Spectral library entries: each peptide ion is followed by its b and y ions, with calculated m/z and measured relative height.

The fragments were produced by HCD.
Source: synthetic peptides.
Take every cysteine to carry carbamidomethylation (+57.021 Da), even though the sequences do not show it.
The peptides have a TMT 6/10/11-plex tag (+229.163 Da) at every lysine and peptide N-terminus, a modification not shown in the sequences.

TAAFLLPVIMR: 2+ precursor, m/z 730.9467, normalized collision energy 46
```
175.119 (73%) [y1]
306.159 (10%) [y2]
331.218 (32%) [b1]
402.255 (33%) [b2]
419.243 (5%) [y3]
473.292 (64%) [b3]
615.365 (22%) [y5]
620.361 (100%) [b4]
728.449 (6%) [y6]
733.445 (74%) [b5]
841.533 (6%) [y7]
846.529 (30%) [b6]
1059.638 (6%) [y9]
1130.675 (6%) [y10]
```

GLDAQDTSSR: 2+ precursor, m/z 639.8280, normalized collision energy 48
```
175.119 (55%) [y1]
262.151 (8%) [y2]
287.192 (35%) [b1]
349.183 (10%) [y3]
400.276 (18%) [b2]
450.231 (66%) [y4]
515.303 (100%) [b3]
565.258 (10%) [y5]
586.340 (21%) [b4]
714.398 (8%) [b5]
764.353 (23%) [y7]
829.425 (18%) [b6]
```

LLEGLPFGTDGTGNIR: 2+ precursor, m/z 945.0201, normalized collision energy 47
```
175.119 (47%) [y1]
288.203 (10%) [y2]
343.254 (100%) [b1]
402.246 (3%) [y3]
456.338 (36%) [b2]
459.267 (7%) [y4]
560.315 (2%) [y5]
585.381 (38%) [b3]
617.337 (54%) [y6]
642.402 (48%) [b4]
732.363 (2%) [y7]
755.486 (14%) [b5]
890.433 (2%) [y9]
1037.501 (1%) [y10]
1134.554 (4%) [y11]
1304.659 (2%) [y13]
```

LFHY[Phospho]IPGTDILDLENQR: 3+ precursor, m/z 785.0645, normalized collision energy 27
```
175.119 (3%) [y1]
303.178 (1%) [y2]
314.194 (7%) [b3^2]
343.254 (1%) [b1]
417.220 (8%) [y3]
435.709 (67%) [b4^2]
444.233 (1%) [y7^2]
490.323 (3%) [b2]
492.251 (87%) [b5^2]
540.778 (2%) [b6^2]
546.263 (9%) [y4]
569.288 (9%) [b7^2]
619.812 (5%) [b8^2]
627.382 (6%) [b3]
659.347 (16%) [y5]
677.326 (47%) [b9^2]
685.849 (100%) [y12^2]
733.868 (21%) [b10^2]
742.391 (5%) [y13^2]
774.374 (32%) [y6]
790.410 (6%) [b11^2]
847.923 (13%) [b12^2]
870.411 (14%) [b4]
887.458 (28%) [y7]
904.465 (2%) [b13^2]
968.987 (2%) [b14^2]
983.495 (58%) [b5]
1000.542 (9%) [y8]
1115.569 (10%) [y9]
1216.617 (2%) [y10]
1273.638 (6%) [y11]
1353.644 (3%) [b9]
1370.691 (25%) [y12]
```

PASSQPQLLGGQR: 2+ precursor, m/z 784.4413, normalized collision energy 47
```
175.119 (89%) [y1]
303.178 (9%) [y2]
327.223 (6%) [b1]
360.199 (22%) [y3]
398.260 (65%) [b2]
417.220 (35%) [y4]
485.292 (63%) [b3]
530.305 (21%) [y5]
572.324 (54%) [b4]
643.389 (13%) [y6]
700.383 (100%) [b5]
771.447 (3%) [y7]
797.435 (4%) [b6]
868.500 (35%) [y8]
925.494 (18%) [b7]
996.559 (5%) [y9]
1038.578 (4%) [b8]
1083.591 (7%) [y10]
1170.623 (8%) [y11]
1241.660 (6%) [y12]
```

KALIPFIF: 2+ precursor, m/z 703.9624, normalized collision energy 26
```
166.086 (1%) [y1]
279.170 (9%) [y2]
442.820 (56%) [b4^2]
491.347 (5%) [b5^2]
523.292 (38%) [y4]
564.881 (61%) [b6^2]
587.428 (2%) [b1]
621.423 (100%) [b7^2]
636.376 (3%) [y5]
658.465 (1%) [b2]
771.549 (7%) [b3]
884.633 (51%) [b4]
1128.755 (6%) [b6]
```

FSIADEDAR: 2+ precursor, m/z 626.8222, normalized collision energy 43
```
175.119 (28%) [y1]
246.156 (100%) [y2]
361.183 (4%) [y3]
377.239 (11%) [b1]
464.271 (15%) [b2]
490.226 (7%) [y4]
577.355 (6%) [b3]
648.392 (3%) [b4]
676.290 (1%) [y6]
763.419 (7%) [b5]
876.406 (1%) [y8]
892.461 (1%) [b6]
1007.488 (2%) [b7]
```

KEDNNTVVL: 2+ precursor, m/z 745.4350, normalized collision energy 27
```
231.170 (4%) [y2]
473.274 (1%) [b4^2]
530.295 (3%) [b5^2]
580.819 (31%) [b6^2]
630.353 (100%) [b7^2]
679.888 (99%) [b8^2]
831.498 (2%) [b3]
1259.700 (1%) [b7]
```

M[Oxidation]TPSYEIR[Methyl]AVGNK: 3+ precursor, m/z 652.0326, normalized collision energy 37
```
376.276 (12%) [y1]
377.206 (6%) [b1]
478.253 (5%) [b2]
490.319 (6%) [y2]
500.827 (100%) [y7^2]
547.340 (36%) [y3]
646.409 (21%) [y4]
646.880 (4%) [y9^2]
662.338 (4%) [b4]
690.396 (4%) [y10^2]
717.446 (30%) [y5]
738.922 (91%) [y11^2]
789.446 (20%) [y12^2]
825.401 (4%) [b5]
954.444 (10%) [b6]
1067.528 (2%) [b7]
1476.837 (2%) [y11]
1578.815 (4%) [b12]
```

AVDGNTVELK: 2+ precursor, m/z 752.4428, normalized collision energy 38
```
301.207 (96%) [b1]
376.276 (77%) [y1]
400.276 (39%) [b2]
489.360 (47%) [y2]
515.303 (100%) [b3]
572.324 (11%) [b4]
618.402 (34%) [y3]
686.367 (21%) [b5]
717.471 (11%) [y4]
787.415 (24%) [b6]
886.483 (8%) [b7]
932.561 (4%) [y6]
989.583 (18%) [y7]
1015.526 (13%) [b8]
1104.610 (6%) [y8]
1128.610 (5%) [b9]
```